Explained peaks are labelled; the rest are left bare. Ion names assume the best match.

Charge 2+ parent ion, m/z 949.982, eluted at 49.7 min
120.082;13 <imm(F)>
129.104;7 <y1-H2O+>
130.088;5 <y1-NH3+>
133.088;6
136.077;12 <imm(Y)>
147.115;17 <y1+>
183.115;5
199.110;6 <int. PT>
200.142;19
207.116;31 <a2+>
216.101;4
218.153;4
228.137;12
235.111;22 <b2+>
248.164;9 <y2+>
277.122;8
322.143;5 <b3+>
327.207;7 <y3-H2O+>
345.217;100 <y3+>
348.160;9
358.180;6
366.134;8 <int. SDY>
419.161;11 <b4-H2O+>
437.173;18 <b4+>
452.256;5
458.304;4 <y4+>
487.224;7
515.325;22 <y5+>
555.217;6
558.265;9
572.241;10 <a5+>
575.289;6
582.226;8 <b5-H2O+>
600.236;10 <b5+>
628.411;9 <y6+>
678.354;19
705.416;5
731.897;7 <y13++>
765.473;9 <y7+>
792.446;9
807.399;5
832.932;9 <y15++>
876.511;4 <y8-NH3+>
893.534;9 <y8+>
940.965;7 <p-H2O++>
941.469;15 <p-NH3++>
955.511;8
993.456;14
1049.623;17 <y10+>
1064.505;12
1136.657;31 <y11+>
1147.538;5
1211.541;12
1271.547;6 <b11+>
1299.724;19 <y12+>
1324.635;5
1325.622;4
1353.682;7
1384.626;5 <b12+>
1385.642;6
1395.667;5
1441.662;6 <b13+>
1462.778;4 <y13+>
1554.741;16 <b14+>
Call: SFSDYYSGVQHIGIPTK [near certain]
Molecular formula: C87H127N21O27; Intensity explained: 69%; Observed mass: 1897.949 Da; Residues the ladder does not order: S1-F2, G8-V9
Another precursor seems to contribute: QVFEAIM[Oxidation]AGEEPESFAK (2+), giving y2+ 218.15, b2+ 228.14, y4+ 452.26, b5+ 575.29, y6+ 678.35, y7+ 807.40, y10+ 1064.51, y11+ 1211.54, y13+ 1395.67

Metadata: Sample details: material: bacterial cells; medium: meat simulation medium; time: exponential growth phase. Proteins were proteolysed with trypsin. Note that the data were acquired on Q Exactive HF-X with HCD fragmentation.